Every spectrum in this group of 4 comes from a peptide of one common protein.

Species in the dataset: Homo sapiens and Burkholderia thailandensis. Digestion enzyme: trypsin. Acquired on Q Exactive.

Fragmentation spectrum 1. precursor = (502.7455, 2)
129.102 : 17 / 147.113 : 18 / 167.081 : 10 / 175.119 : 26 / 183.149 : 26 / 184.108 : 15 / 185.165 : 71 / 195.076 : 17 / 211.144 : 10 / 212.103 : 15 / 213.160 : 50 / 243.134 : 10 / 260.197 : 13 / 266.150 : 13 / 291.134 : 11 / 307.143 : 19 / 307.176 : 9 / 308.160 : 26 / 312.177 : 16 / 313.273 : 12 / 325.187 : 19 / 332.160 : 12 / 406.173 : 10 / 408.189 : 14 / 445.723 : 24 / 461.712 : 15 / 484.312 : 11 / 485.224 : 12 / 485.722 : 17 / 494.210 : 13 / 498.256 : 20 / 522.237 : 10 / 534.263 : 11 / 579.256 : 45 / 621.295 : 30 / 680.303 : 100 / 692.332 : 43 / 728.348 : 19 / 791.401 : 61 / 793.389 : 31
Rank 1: NPITGNTC[Carbamidomethyl]K
Assignment confidence: firm
Peak identities:
y1-H2O+: 129.102
y1+: 147.113
a2+: 184.108
b2-NH3+: 195.076
b2+: 212.103
y2+: 307.143
b3-H2O+: 307.176
b3-NH3+: 308.160
b3+: 325.187
y3+: 408.189
y8++: 445.723
y4+: 522.237
y5+: 579.256
y6+: 680.303
y7+: 793.389

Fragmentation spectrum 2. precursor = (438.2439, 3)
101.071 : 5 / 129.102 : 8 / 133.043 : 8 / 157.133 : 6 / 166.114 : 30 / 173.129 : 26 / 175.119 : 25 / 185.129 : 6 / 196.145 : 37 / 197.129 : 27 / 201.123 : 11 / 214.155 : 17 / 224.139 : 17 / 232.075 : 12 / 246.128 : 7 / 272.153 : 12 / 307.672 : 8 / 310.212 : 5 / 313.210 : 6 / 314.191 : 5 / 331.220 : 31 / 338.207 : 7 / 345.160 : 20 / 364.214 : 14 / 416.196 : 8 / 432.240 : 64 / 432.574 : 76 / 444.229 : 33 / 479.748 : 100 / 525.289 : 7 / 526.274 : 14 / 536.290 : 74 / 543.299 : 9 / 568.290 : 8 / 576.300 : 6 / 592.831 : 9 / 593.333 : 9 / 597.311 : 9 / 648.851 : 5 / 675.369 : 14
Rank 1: QLIAC[Carbamidomethyl]LAPDRR
Assignment confidence: firm
Peak identities:
a1+: 101.071
C(cam) immonium: 133.043
int. IA-CO: 157.133
y2++: 166.114
y1+: 175.119
int. IA: 185.129
a2+: 214.155
b2-H2O+: 224.139
int. AC[Carbamidomethyl]: 232.075
y4++: 272.153
y5++: 307.672
y2-H2O+: 313.210
y2-NH3+: 314.191
y2+: 331.220
b3-NH3+: 338.207
int. IAC[Carbamidomethyl]: 345.160
y6++: 364.214
int. AC[Carbamidomethyl]LA: 416.196
parent-H2O+++: 432.240
parent-H2O+++ isotope: 432.574
y7++: 444.229
y8++: 479.748
y4-H2O+: 525.289
y4-NH3+: 526.274
y9++: 536.290
y4+: 543.299
b5-H2O+: 568.290
y10++: 592.831
y10++ isotope: 593.333
y5-NH3+: 597.311

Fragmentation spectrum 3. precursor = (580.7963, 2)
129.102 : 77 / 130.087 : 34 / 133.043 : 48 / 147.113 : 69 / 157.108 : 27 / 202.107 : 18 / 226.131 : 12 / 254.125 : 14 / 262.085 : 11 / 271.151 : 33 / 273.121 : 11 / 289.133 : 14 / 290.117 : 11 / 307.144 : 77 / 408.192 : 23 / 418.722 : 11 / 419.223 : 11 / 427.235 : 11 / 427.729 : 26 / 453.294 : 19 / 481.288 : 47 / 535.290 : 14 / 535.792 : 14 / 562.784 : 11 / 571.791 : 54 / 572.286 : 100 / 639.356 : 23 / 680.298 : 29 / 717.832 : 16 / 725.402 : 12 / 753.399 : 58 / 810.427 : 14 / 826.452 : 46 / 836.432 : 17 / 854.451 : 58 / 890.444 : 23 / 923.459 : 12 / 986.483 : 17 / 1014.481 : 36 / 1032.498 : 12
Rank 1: RNPITGNTC[Carbamidomethyl]K
Assignment confidence: firm
Peak identities:
y1-H2O+: 129.102
y1-NH3+: 130.087
C(cam) immonium: 133.043
y1+: 147.113
b2-NH3+: 254.125
int. TC[Carbamidomethyl]: 262.085
b2+: 271.151
int. TGN: 273.121
y2-H2O+: 289.133
y2-NH3+: 290.117
y2+: 307.144
y3+: 408.192
b8-H2O++: 418.722
b8-H2O++ isotope: 419.223
b8++: 427.729
a4+: 453.294
b4+: 481.288
parent-H2O++: 571.791
parent-NH3++: 572.286
b6+: 639.356
y6+: 680.298
a7+: 725.402
b7+: 753.399
a8+: 826.452
b8-H2O+: 836.432
b8+: 854.451
y8+: 890.444
y9-H2O+: 986.483
b9+: 1014.481

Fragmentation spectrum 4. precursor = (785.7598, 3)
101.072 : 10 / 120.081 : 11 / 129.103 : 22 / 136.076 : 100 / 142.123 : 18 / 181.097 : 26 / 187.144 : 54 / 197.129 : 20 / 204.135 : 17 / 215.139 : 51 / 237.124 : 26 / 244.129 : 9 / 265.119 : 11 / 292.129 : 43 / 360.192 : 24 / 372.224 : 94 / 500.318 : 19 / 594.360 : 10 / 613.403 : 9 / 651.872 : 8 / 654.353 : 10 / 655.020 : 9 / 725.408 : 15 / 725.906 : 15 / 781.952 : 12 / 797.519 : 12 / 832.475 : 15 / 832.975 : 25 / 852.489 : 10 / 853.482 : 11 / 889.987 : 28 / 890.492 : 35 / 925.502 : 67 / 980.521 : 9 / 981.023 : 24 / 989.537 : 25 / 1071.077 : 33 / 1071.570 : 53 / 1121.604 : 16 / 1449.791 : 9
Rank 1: ITYQADTLFDFDKAILKPAGK
Assignment confidence: firm
Peak identities:
Q immonium: 101.072
F immonium: 120.081
y1-H2O+: 129.103
Y immonium: 136.076
a2+: 187.144
b2-H2O+: 197.129
y2+: 204.135
b2+: 215.139
int. TY-CO: 237.124
int. DK: 244.129
int. TY: 265.119
int. YQ: 292.129
b3-H2O+: 360.192
y4+: 372.224
y5+: 500.318
y11++: 594.360
y6+: 613.403
y12++: 651.872
y13++: 725.408
y13++ isotope: 725.906
y14++: 781.952
y8+: 797.519
y15++: 832.475
y15++ isotope: 832.975
y16++: 889.987
y16++ isotope: 890.492
y17++: 925.502
y18-H2O++: 980.521
y18-NH3++: 981.023
y18++: 989.537
y19++: 1071.077
y19++ isotope: 1071.570
y20++: 1121.604

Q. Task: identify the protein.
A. OmpA family protein (C7S16_1638, A0AAW9CX88, Burkholderia thailandensis).

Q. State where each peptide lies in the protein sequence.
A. ITYQADTLFDFDKAILKPAGK (94-114), RNPITGNTCK (180-189), NPITGNTCK (181-189), QLIACLAPDRR (195-205).

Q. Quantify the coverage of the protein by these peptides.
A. The peptides cover 42 of the 224 residues, i.e. 19%.